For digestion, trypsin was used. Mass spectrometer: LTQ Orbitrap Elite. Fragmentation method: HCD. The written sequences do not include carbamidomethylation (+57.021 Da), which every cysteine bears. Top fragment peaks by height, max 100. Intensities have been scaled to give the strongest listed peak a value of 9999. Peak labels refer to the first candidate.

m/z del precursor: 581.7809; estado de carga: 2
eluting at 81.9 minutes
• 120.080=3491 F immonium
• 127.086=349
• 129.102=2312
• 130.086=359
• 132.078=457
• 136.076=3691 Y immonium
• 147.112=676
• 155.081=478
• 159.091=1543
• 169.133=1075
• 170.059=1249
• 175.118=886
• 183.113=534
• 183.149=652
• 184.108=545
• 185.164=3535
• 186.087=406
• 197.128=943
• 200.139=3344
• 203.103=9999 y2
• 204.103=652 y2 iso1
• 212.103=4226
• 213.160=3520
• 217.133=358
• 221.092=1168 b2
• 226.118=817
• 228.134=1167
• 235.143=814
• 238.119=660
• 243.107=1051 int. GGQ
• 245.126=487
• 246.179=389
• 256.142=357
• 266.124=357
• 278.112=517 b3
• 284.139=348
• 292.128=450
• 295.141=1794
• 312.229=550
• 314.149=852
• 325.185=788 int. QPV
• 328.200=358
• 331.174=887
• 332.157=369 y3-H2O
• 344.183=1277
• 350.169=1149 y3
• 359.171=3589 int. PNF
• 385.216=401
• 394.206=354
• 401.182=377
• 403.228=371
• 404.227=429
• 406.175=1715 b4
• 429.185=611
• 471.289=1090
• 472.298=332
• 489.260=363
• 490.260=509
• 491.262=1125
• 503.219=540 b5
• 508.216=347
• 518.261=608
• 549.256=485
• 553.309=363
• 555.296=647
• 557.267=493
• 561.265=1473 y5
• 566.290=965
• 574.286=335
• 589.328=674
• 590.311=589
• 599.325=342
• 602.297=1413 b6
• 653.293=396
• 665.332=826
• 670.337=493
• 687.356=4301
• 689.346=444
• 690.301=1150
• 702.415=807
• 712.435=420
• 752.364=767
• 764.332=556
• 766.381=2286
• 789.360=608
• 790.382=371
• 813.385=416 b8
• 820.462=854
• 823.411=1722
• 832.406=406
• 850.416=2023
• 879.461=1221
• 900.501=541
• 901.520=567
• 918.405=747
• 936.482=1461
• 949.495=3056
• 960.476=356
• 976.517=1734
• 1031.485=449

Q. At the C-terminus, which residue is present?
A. Serine, S.

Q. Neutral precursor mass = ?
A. The m/z less the proton mass (1.00728), all multiplied by 2, is 1161.547 Da.

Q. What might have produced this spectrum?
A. YGGQPVPNFPS (0.99)

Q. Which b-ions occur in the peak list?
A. b2, b3, b4, b5, b6 and b8.